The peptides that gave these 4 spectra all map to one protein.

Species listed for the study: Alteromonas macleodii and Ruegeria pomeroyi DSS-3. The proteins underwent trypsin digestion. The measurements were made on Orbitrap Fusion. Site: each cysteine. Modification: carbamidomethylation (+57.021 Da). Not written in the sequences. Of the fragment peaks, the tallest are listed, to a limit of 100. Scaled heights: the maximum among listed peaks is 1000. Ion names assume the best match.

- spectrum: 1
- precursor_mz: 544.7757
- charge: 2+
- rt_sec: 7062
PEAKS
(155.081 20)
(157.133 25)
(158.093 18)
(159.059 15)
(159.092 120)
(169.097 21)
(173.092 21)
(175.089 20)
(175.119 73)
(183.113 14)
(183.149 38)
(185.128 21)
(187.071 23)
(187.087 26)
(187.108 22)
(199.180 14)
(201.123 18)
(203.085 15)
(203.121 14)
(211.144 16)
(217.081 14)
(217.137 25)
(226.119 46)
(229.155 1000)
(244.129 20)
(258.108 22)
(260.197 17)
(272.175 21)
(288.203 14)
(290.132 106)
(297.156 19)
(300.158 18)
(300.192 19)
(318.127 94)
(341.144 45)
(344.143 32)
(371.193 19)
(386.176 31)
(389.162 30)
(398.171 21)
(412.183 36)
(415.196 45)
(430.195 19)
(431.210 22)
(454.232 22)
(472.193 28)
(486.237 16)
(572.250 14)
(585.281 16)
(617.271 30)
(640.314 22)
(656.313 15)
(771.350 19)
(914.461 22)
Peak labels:
- y2 +PL, 229.155
- y3 +A, 300.192
- b2 +MW, 318.127
- b3 +L, 431.210
- b5 +DA, 617.271
- y2-H2O, 211.144
- b7-H2O, 771.350
- a2, 290.132
- int AT-H2O, 155.081
- int AP, 169.097
- int AT, 173.092
- int DA, 187.071
- int AAT-H2O, 226.119
- int AAT, 244.129
- int DAA, 258.108
- int LDAA, 371.193
- int WLD, 415.196
- int WLDA, 486.237
- W immonium, 159.092
Candidate peptides:
1. MWLDAATAPL, 99%

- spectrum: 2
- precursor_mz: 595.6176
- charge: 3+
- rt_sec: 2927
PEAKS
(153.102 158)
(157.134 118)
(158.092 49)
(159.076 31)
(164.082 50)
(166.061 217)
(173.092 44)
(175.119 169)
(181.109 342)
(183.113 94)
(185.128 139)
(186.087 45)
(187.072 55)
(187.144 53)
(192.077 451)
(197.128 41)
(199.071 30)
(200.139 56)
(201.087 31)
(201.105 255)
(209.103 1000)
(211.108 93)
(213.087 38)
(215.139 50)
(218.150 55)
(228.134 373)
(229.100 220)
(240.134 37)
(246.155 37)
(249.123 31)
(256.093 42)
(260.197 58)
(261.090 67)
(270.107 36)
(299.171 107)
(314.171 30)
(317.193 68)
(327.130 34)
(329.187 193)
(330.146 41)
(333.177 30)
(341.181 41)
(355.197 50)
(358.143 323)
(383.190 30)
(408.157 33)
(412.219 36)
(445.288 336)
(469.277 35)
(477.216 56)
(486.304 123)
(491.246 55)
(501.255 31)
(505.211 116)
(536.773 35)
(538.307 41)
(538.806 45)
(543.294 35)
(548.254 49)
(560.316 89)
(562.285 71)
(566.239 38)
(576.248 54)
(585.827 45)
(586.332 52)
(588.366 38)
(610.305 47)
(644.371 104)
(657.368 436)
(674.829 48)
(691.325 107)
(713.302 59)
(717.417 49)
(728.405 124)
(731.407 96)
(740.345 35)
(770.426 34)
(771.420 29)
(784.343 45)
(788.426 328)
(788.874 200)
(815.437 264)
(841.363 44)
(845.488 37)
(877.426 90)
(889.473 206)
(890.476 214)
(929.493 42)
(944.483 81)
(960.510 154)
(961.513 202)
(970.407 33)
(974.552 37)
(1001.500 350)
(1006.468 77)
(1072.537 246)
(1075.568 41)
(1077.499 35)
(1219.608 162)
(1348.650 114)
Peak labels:
- y1 +R, 175.119
- y2 +A, 246.155
- y3 +A, 317.193
- y4 +K, 445.288
- y5 +D, 560.316
- y6 +P, 657.368
- y6^2, 329.187
- y7 +A, 728.405
- y8 +S, 815.437
- y9 +E, 944.483
- y10 +G, 1001.500
- y10^2, 501.255
- y11 +A, 1072.537
- y11^2, 536.773
- y12 +F, 1219.608
- y12^2, 610.305
- y13 +E, 1348.650
- y13^2, 674.829
- y14^2 +M, 740.345
- y15^2 +P, 788.874
- b2 +AH, 209.103
- b5 +PME, 566.239
- b6 +F, 713.302
- b7 +A, 784.343
- b8 +G, 841.363
- b9 +E, 970.407
- y1-NH3, 158.092
- a2, 181.109
- int SA, 159.076
- int GE, 187.072
- int KA, 200.139
- int PM-CO, 201.105
- int PD, 213.087
- int PM, 229.100
- int ME, 261.090
- int PDK, 341.181
- int PME, 358.143
- int MEF, 408.157
- int APDK, 412.219
- int PMEF, 505.211
- int PMEFA, 576.248
Candidate peptides:
1. AHPMEFAGESAPDKAAR, 99%
Looks chimeric with: LAESVEASADAK, 2+, precursor 595.80. Ions: b2 185.128, y2 218.150, b3 314.171, y3 333.177, y5 491.246, y6 562.285, y7 691.325, y9 877.426, y10 1006.468, y11 1077.499

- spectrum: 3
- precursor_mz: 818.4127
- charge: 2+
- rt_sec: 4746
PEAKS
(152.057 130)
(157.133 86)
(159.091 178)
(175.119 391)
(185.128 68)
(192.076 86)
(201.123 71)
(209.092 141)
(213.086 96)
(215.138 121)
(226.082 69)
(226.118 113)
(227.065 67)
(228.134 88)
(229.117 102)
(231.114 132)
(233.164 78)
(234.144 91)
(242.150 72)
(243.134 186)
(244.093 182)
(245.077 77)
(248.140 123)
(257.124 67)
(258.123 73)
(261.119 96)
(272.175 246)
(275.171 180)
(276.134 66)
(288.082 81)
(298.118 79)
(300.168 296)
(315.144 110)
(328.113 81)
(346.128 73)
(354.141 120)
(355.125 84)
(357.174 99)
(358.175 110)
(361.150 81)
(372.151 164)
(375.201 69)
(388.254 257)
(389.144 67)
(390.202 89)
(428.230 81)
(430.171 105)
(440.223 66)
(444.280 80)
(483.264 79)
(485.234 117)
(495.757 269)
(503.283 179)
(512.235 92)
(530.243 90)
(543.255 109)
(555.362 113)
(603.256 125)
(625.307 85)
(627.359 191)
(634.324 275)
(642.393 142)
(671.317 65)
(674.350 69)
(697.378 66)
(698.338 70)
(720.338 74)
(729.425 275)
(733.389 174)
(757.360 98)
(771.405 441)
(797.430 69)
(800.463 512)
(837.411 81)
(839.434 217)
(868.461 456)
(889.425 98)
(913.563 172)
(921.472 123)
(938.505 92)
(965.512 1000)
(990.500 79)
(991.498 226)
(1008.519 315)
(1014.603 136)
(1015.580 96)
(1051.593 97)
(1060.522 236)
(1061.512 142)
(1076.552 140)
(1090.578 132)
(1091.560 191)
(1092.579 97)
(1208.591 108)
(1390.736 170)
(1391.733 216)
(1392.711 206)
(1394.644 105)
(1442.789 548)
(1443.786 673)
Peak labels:
- y6, 674.350
- y7 +P, 771.405
- y8 +P, 868.461
- y9 +P, 965.512
- y9^2, 483.264
- y11 +DQ, 1208.591
- b2 +IW, 300.168
- b3 +Q, 428.230
- b4 +D, 543.255
- b5 +Q, 671.317
- y10-NH3, 1076.552
- a2, 272.175
- int QDQ, 372.151
- int WQD, 430.171
- W immonium, 159.091
Candidate peptides:
1. IWQDQPPPPMEAVK, 99%

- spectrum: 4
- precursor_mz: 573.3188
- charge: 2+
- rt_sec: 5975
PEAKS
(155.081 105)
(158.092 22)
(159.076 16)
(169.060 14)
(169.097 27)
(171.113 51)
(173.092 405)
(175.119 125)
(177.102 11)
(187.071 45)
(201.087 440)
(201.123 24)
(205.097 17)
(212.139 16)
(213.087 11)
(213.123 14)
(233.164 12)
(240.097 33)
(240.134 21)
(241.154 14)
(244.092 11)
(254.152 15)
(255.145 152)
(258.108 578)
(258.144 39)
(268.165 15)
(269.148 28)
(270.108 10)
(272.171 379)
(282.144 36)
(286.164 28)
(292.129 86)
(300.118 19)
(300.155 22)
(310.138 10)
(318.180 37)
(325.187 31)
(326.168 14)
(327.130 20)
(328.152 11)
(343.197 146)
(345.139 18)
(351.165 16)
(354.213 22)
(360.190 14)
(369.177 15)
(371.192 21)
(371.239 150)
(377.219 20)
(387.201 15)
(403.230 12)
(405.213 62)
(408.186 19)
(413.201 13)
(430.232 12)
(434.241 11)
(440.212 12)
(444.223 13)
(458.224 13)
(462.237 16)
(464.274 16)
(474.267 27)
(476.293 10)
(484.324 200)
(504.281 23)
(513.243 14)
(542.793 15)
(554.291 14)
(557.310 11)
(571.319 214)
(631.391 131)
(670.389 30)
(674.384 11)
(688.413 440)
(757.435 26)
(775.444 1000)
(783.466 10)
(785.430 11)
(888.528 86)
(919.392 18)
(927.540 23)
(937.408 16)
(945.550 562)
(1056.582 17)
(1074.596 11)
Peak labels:
- y1 +R, 175.119
- y2 +P, 272.171
- y3 +V, 371.239
- y4 +L, 484.324
- y5 +F, 631.391
- y6 +G, 688.413
- y7 +S, 775.444
- y8 +L, 888.528
- y9 +G, 945.550
- y10 +E, 1074.596
- b2 +AE, 201.087
- b3 +G, 258.108
- b4 +L, 371.192
- b5 +S, 458.224
- y1-NH3, 158.092
- y2-NH3, 255.145
- y3-NH3, 354.213
- y7-H2O, 757.435
- y9-H2O, 927.540
- y9-H2O^2, 464.274
- y10-H2O, 1056.582
- b3-H2O, 240.097
- b5-H2O, 440.212
- a2, 173.092
- a4, 343.197
- a5, 430.232
- int EG-H2O, 169.060
- int GL, 171.113
- int GF-CO, 177.102
- int EG, 187.071
- int LS, 201.123
- int GF, 205.097
- int GLS-H2O, 240.134
- int GLS, 258.144
- int EGL-H2O, 282.144
- int SGF, 292.129
- int EGL, 300.155
- int GFL, 318.180
- int LSGF, 405.213
Candidate peptides:
1. AEGLSGFLVPR, 99%
Looks chimeric with: TGPGFAYDQIVPAVER, 3+, precursor 573.96. Ions: b2 159.076, y3 403.230, y4 474.267, y5 571.319, y6 670.389, y7 783.466, b9 937.408

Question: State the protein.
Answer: Metallopeptidase, family M24 (SPO2857, Q5LPJ1, Ruegeria pomeroyi).

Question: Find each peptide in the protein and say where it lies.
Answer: AEGLSGFLVPR (27-37), IWQDQPPPPMEAVK (153-166), AHPMEFAGESAPDKAAR (167-183), MWLDAATAPL (587-596).

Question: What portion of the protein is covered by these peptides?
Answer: Of 596 residues, they cover 52 (9%).